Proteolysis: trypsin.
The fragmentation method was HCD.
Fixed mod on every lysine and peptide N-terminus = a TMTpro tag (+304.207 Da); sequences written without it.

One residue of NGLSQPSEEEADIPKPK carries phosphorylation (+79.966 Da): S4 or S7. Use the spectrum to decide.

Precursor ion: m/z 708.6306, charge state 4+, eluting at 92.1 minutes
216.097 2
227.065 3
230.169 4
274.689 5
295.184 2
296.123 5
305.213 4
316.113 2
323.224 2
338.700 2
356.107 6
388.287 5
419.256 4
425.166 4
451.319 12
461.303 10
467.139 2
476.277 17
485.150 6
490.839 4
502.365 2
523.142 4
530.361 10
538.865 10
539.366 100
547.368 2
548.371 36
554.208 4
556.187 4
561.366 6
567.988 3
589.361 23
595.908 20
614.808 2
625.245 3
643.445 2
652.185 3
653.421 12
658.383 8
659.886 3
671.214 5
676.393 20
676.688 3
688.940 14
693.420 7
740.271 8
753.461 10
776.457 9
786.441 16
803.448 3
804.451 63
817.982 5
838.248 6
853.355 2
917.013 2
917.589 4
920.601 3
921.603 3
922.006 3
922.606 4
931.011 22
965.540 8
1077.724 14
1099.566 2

The peptide is NGLSQPS(+79.97)EEEADIPKPK, with the modification on S7. b4+ at 676.393, y12+++ at 676.688 and b5+ at 804.451 will fit S7 but will not fit S4.

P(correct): 99%
Peak labels: 539.366 is y4++, 804.451 is b5+, 548.371 is y2+, 589.361 is b3+, 595.908 is y5++, 676.393 is b4+, 476.277 is b2+, 786.441 is b5-H2O+, 688.940 is y7++, 1077.724 is y4+, 653.421 is y6++, 451.319 is y1+, 530.361 is y2-H2O+, 753.461 is y8++, 776.457 is a5+, 658.383 is b4-H2O+, 965.540 is y12-H3PO4++, 561.366 is a3+, 817.982 is y9++, 274.689 is y2++, 523.142 is int. PS(+79.97)EE, 419.256 is b1+, 305.213 is whole tag, 490.839 is y3++, 652.185 is int. PS(+79.97)EEE, 676.688 is y12+++, 917.013 is y11-H3PO4++, 316.113 is int. EAD, 216.097 is int. SQ, 1099.566 is b8-H3PO4+, 643.445 is int. IPK